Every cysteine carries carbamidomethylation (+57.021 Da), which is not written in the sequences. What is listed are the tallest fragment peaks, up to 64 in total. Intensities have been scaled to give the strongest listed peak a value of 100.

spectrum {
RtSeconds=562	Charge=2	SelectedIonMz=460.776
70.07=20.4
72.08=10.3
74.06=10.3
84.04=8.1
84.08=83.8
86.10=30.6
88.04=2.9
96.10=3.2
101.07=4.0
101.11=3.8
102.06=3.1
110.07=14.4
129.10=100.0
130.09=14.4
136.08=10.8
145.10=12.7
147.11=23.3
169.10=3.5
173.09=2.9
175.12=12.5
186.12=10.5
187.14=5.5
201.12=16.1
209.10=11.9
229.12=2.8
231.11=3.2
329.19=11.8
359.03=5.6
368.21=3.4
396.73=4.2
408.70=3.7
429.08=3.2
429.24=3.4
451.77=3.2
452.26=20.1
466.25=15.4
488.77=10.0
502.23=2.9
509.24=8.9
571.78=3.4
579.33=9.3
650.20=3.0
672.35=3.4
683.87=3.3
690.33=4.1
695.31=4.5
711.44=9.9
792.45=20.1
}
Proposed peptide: KGGVIHGPR
Probability correct: 99%
Mods: none
Share of listed intensity explained: 48%
Source protein: Large ribosomal subunit protein uL4m (A0A7M7PVX8)
Position in protein: 148-156
Taxon: Nasonia vitripennis
Measured neutral mass: 919.537 Da
Stretches of unproven order: G3-V4, G7-P8
Fragment matches: 175.12 y(1), 329.19 y(3), 466.25 y(4), 579.33 y(5), 368.21 y(7)^2, 792.45 y(8), 396.73 y(8)^2, 186.12 b(2), 169.10 b(2)-NH3, 101.11 a(1), 451.77 parent-H2O^2, 452.26 parent-NH3^2, 70.07 imm P, 72.08 imm V, 84.08 imm K-NH3, 86.10 imm L/I, 110.07 imm H

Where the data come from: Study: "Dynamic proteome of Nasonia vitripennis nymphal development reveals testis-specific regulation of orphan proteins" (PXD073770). Sample organism: Nasonia vitripennis. Protease for the digest: trypsin. The instrument was Q Exactive HF.